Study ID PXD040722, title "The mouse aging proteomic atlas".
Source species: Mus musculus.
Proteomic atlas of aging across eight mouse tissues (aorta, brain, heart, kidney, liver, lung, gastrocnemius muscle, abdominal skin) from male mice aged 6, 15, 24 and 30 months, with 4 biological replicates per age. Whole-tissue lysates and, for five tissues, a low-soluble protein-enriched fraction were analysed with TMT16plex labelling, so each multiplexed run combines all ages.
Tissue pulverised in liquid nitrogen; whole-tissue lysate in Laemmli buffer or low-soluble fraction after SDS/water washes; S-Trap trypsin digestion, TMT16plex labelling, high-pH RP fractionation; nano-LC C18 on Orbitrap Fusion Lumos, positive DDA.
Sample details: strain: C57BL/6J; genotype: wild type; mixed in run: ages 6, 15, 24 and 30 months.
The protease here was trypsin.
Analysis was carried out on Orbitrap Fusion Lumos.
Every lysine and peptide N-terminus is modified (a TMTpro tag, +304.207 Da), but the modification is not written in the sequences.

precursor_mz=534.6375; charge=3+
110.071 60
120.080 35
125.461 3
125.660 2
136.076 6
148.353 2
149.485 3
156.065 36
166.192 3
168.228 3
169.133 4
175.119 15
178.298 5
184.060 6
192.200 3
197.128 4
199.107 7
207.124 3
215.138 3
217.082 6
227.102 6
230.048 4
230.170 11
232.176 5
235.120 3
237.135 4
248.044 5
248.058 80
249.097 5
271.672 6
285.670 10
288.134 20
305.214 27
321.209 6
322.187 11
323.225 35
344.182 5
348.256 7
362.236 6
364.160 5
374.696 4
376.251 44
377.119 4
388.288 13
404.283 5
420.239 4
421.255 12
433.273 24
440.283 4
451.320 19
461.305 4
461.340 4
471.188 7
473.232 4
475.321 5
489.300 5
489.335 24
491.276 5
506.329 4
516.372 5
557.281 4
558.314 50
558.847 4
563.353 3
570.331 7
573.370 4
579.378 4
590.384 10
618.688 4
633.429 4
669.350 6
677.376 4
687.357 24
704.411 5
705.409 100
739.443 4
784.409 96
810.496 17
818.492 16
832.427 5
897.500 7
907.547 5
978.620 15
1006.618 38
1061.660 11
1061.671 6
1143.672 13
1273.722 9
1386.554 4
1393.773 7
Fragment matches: 175.119: y1 +R, 322.187: y2 +F, 421.255: y3 +V, 558.314: y4 +H, 687.357: y5 +E, 344.182: y5^2, 784.409: y6 +P, 897.500: y7 +L, 376.251: b1 +A, 489.335: b2 +I, 590.384: b3 +T, 705.409: b4 +D, 818.492: b5 +L, 669.350: y5-H2O, 348.256: a1, 461.340: a2, 197.128: internal IT-H2O, 199.107: internal PE-CO, 215.138: internal IT, 217.082: internal TD, 227.102: internal PE, 237.135: internal HV, 364.160: internal PEH, 110.071: immonium H, 120.080: immonium F, 305.214: intact tag
Leading candidate: AITDLPEHVFR
Assignment confidence: 99%
Formula: C67[13C]7H117N17[15N]2O20 | Theoretical neutral mass: 1600.8898 Da | Error: +0.6 ppm | Explained intensity: 51% | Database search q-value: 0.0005 | Cleavage: one end was not made by the enzyme